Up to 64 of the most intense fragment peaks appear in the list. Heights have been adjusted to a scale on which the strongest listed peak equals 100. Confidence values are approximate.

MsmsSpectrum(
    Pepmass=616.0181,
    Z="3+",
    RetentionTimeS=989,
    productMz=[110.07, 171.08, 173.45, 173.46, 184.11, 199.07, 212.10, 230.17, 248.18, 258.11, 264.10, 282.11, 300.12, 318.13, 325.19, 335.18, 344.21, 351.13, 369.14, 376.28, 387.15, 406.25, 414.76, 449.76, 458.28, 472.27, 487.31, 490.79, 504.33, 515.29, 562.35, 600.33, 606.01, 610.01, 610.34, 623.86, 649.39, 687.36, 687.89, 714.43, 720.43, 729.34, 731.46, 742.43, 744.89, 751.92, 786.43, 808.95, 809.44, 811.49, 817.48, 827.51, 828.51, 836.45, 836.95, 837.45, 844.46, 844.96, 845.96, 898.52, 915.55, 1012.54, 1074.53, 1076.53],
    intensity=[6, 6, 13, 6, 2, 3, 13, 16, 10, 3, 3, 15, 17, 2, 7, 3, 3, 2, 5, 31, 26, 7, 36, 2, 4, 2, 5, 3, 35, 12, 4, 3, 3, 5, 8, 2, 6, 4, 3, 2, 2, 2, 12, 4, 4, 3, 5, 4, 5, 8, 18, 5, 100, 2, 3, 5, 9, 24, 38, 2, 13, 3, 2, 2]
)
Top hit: (tmt)-NQQSVSRPASWK(tmt)
Confidence: high
Modified residues: a TMT 6/10/11-plex tag on the N-terminus and a TMT 6/10/11-plex tag on K12
Molecular formula: C75[13C]8H134N22[15N]2O23
Precursor error: +3.4 ppm
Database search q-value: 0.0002
Protein match: Cilia- and flagella-associated protein 65 (CFAP65, Q6ZU64)
Residues: 1580-1591
Taxon: Homo sapiens
Identified fragments: 230.17 is cleaved tag; 344.21 is b1; 376.28 is y1; 472.27 is b2; 515.29 is b7(2+); 562.35 is y2; 600.33 is b3; 610.01 is precursor-H2O(3+); 610.34 is precursor-NH3(3+); 623.86 is y9(2+); 649.39 is y3; 687.36 is b4; 687.89 is y10(2+); 720.43 is y4; 751.92 is y11(2+); 786.43 is b5; 817.48 is y5; 1012.54 is b7-NH3

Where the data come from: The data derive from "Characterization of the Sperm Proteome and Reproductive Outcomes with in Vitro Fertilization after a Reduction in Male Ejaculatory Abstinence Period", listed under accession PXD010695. The sample derives from Homo sapiens. Sample details: material: sperm from semen; clinical group: normal. The protease used was trypsin. Which instrument and fragmentation? Orbitrap Fusion and HCD.